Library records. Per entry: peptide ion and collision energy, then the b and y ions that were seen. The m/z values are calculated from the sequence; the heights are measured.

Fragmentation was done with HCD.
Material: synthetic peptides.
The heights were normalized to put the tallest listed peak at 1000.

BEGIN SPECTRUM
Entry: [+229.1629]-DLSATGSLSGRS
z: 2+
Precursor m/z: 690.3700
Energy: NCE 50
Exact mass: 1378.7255
106.0499,10 [y1] 262.1510,40 [y2] 319.1725,100 [y3] 345.1971,1000 [b1] 406.2045,50 [y4]
458.2812,300 [b2] 519.2885,50 [y5] 545.3132,510 [b3] 606.3206,20 [y6] 616.3503,300 [b4]
663.3420,40 [y7] 717.3980,130 [b5] 764.3897,30 [y8] 774.4195,210 [b6] 835.4268,70 [y9]
861.4515,100 [b7] 922.4589,30 [y10] 1035.5430,60 [y11]
END SPECTRUM

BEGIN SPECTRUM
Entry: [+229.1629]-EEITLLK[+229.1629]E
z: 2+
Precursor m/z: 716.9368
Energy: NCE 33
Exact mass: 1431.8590
359.2128,428 [b1] 488.2554,571 [b2] 505.3183,381 [y2] 601.3395,381 [b3] 618.4024,333 [y3]
643.4102,1000 [b7++] 702.3871,286 [b4] 731.4865,238 [y4] 815.4712,333 [b5] 832.5341,428 [y5]
928.5552,333 [b6] 945.6182,333 [y6] 1074.6608,190 [y7]
END SPECTRUM

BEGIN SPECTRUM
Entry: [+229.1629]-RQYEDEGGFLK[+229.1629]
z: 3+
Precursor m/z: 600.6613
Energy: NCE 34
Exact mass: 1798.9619
193.6393,20 [b1++] 245.1835,20 [y2++] 257.6686,30 [b2++] 318.7177,20 [y3++] 339.2003,20 [b3++]
376.2757,470 [y1] 386.2713,30 [b1] 403.7216,130 [b4++] 461.2350,1000 [b5++] 489.3598,380 [y2]
525.7563,200 [b6++] 554.2670,90 [b7++] 582.7778,220 [b8++] 636.4282,100 [y3] 656.3120,130 [b9++]
677.3932,20 [b3] 693.4497,90 [y4] 712.8540,50 [b10++] 750.4711,160 [y5] 806.4358,20 [b4]
879.5137,150 [y6] 921.4628,60 [b5] 994.5406,30 [y7] 1107.5269,20 [b7] 1164.5483,30 [b8]
1311.6167,10 [b9]
END SPECTRUM

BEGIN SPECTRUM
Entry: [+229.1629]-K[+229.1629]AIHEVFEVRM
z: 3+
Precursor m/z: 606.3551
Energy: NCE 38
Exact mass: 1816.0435
150.0583,60 [y1] 294.2177,190 [b1++] 329.7362,460 [b2++] 386.2783,410 [b3++] 405.2278,610 [y3]
454.8077,470 [b4++] 519.3290,1000 [b5++] 534.2704,50 [y4] 568.8632,340 [b6++] 587.4281,160 [b1]
642.3975,240 [b7++] 658.4652,160 [b2] 681.3389,190 [y5] 706.9188,390 [b8++] 756.4529,90 [b9++]
771.5493,80 [b3] 780.4073,220 [y6] 909.4499,220 [y7] 1046.5088,210 [y8] 1159.5929,40 [y9]
1230.6300,50 [y10]
END SPECTRUM

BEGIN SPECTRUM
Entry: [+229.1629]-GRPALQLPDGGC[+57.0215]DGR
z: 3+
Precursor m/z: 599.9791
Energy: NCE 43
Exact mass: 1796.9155
175.1190,150 [y1] 222.1500,50 [b2++] 232.1404,1000 [y2] 270.6764,10 [b3++] 287.1917,20 [b1]
306.1950,60 [b4++] 347.1674,30 [y3] 362.7370,90 [b5++] 417.1640,50 [y8++] 426.7663,490 [b6++]
443.2928,50 [b2] 483.3083,130 [b7++] 507.1980,20 [y4] 531.8347,10 [b8++] 540.3455,20 [b3]
564.2195,30 [y5] 589.3481,160 [b9++] 611.3827,20 [b4] 617.8589,50 [b10++] 621.2409,500 [y6]
646.3696,60 [b11++] 724.4667,70 [b5] 736.2679,120 [y7] 783.8984,30 [b13++] 833.3206,220 [y8]
852.5253,90 [b6] 946.4047,30 [y9] 965.6094,20 [b7]
END SPECTRUM

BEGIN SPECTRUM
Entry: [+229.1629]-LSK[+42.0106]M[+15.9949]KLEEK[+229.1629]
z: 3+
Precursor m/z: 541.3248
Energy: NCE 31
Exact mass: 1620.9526
374.2173,10 [b4++] 376.2757,490 [y1] 438.2647,540 [b5++] 494.8068,180 [b6++] 505.3183,1000 [y2]
559.3281,130 [b7++] 600.3918,30 [b3] 623.8494,40 [b8++] 634.3609,870 [y3] 747.4450,420 [y4]
875.5222,20 [b5]
END SPECTRUM

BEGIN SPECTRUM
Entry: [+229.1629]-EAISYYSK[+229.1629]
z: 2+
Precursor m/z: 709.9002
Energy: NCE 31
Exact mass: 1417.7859
359.2128,610 [b1] 376.2757,240 [y1] 430.2499,650 [b2] 463.3078,400 [y2] 543.3340,730 [b3]
626.3711,400 [y3] 630.3660,400 [b4] 789.4344,370 [y4] 793.4293,320 [b5] 876.4664,1000 [y5]
956.4927,330 [b6] 989.5505,360 [y6] 1043.5247,150 [b7] 1060.5876,510 [y7]
END SPECTRUM

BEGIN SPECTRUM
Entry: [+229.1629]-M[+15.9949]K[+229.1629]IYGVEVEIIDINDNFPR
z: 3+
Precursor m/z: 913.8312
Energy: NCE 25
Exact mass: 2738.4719
175.1190,50 [y1] 272.1717,170 [y2] 419.2401,60 [y3] 505.8091,140 [b4++] 533.2831,270 [y4]
534.3198,90 [b5++] 583.8540,240 [b6++] 648.3753,430 [b7++] 697.9095,500 [b8++] 762.4308,870 [b9++]
818.9728,1000 [b10++] 875.5149,660 [b11++] 933.0284,710 [b12++] 989.5704,270 [b13++] 990.4639,550 [y8]
1046.5918,100 [b14++] 1103.5480,570 [y9] 1104.1053,250 [b15++] 1216.6321,310 [y10] 1234.6610,180 [b17++]
1345.6747,220 [y11] 1444.7430,100 [y12] 1573.7856,70 [y13]
END SPECTRUM

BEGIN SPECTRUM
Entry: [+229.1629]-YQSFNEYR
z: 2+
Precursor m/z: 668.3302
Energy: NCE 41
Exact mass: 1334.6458
175.1190,900 [y1] 338.1823,1000 [y2] 393.2336,480 [b1] 467.2249,70 [y3] 521.2921,540 [b2]
581.2678,50 [y4] 608.3242,590 [b3] 755.3926,250 [b4] 815.3682,130 [y6] 869.4355,390 [b5]
943.4268,130 [y7] 998.4781,130 [b6]
END SPECTRUM

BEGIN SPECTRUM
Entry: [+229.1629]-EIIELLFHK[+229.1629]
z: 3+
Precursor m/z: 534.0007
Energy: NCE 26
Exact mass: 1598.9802
257.1710,880 [y2++] 330.7052,680 [y3++] 376.2757,620 [y1] 387.2472,200 [y4++] 443.7892,350 [y5++]
472.2969,40 [b2] 508.3105,20 [y6++] 513.3347,1000 [y2] 564.8525,20 [y7++] 585.3809,90 [b3]
612.8631,250 [b8++] 621.3946,30 [y8++] 660.4031,580 [y3] 714.4235,660 [b4] 773.4871,100 [y4]
827.5076,770 [b5] 940.5917,660 [b6] 1087.6600,330 [b7]
END SPECTRUM

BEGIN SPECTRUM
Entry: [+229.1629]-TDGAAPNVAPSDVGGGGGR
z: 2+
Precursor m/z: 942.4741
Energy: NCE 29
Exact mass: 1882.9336
175.1190,50 [y1] 331.2179,130 [b1] 346.1833,30 [y4] 403.2048,50 [y5] 446.2448,770 [b2]
460.2263,110 [y6] 503.2663,110 [b3] 559.2947,890 [y7] 574.3034,440 [b4] 645.3405,950 [b5]
674.3217,40 [y8] 742.3933,40 [b6] 856.4362,200 [b7] 858.4064,460 [y10] 929.4435,330 [y11]
955.5046,330 [b8] 1026.5417,560 [b9] 1028.5120,70 [y12] 1142.5549,70 [y13] 1210.6266,30 [b11]
1239.6077,1000 [y14] 1310.6448,270 [y15] 1325.6534,390 [b12] 1381.6819,80 [y16] 1424.7219,40 [b13]
1438.7034,680 [y17] 1481.7434,20 [b14] 1553.7302,140 [y18] 1652.8077,20 [b17] 1709.8292,40 [b18]
END SPECTRUM

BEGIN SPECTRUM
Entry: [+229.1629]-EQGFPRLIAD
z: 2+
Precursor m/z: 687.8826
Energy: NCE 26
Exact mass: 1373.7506
205.0819,30 [y2] 318.1660,30 [y3] 359.2128,180 [b1] 472.7612,180 [b6++] 487.2714,90 [b2]
529.3032,60 [b7++] 544.2928,50 [b3] 585.8453,280 [b8++] 621.3638,1000 [b9++] 684.4039,160 [y6]
691.3613,330 [b4] 831.4723,30 [y7] 888.4938,110 [y8] 1016.5524,190 [y9]
END SPECTRUM